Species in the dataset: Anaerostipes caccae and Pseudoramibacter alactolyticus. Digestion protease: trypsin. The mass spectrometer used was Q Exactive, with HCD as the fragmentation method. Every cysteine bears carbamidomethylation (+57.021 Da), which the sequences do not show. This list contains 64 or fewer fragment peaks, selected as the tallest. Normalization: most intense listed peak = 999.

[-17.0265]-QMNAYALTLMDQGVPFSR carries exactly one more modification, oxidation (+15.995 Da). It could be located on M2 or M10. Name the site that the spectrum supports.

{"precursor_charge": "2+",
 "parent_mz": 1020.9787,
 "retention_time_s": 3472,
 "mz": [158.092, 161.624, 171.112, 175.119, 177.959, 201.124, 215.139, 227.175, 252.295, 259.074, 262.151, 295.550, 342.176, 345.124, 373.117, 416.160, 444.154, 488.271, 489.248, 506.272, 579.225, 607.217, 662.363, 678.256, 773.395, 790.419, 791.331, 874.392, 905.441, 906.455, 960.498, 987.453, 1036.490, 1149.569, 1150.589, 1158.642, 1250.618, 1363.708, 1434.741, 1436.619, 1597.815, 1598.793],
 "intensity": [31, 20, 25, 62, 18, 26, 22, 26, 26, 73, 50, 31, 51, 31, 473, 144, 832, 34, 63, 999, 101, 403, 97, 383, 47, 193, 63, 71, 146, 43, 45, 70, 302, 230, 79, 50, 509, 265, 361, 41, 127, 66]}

When tested against b3 at 373.117, b4 at 444.154 and y11 at 1250.618, the placement at M2 holds and the placement at M10 does not. The peptide is [-17.0265]-QM[+15.9949]NAYALTLMDQGVPFSR, with the modification on M2.

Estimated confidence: confident, 99%
Labelled peaks: 158.092 (y1-17); 175.119 (y1); 215.139 (int LT); 259.074 (b2); 262.151 (y2); 345.124 (a3); 373.117 (b3); 416.160 (a4); 444.154 (b4); 489.248 (y4-17); 506.272 (y4); 579.225 (a5); 607.217 (b5); 662.363 (y6); 678.256 (b6); 773.395 (y7-17); 790.419 (y7); 791.331 (b7); 905.441 (y8); 987.453 (b9-18); 1036.490 (y9); 1149.569 (y10); 1250.618 (y11); 1363.708 (y12); 1434.741 (y13); 1436.619 (b13); 1597.815 (y14)